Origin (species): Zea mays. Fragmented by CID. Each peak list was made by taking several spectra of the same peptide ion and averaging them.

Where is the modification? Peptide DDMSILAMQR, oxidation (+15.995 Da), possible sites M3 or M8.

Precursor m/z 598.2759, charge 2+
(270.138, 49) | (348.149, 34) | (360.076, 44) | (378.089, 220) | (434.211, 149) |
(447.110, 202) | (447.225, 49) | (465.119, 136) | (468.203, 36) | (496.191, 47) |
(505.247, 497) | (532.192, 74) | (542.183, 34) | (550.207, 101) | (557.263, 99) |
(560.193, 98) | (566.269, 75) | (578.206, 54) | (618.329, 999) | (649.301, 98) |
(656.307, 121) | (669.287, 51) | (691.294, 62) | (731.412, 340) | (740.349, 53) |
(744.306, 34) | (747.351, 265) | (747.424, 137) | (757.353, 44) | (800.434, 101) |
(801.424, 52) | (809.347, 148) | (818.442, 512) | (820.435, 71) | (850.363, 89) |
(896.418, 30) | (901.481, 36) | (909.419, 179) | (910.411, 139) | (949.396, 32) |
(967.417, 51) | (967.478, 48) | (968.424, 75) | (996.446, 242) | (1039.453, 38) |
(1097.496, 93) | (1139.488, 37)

y4 at 505.247, y5 at 618.329 and y7 at 818.442 will fit M3 but will not fit M8. Assigned site M3: DDM[Oxidation]SILAMQR.

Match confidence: 0.99
Peak identities: [(618.329, "y5"), (818.442, "y7"), (505.247, "y4"), (731.412, "y6"), (378.089, "b3"), (447.110, "b4-H2O"), (434.211, "y3"), (465.119, "b4"), (550.207, "a5"), (800.434, "y7-H2O"), (560.193, "b5-H2O"), (566.269, "prec-CH4SO++"), (578.206, "b5"), (801.424, "y7-H2O 13C"), (360.076, "b3-H2O"), (901.481, "y8-CH4SO"), (744.306, "b7-H2O"), (348.149, "internal-M[Oxidation]SI")]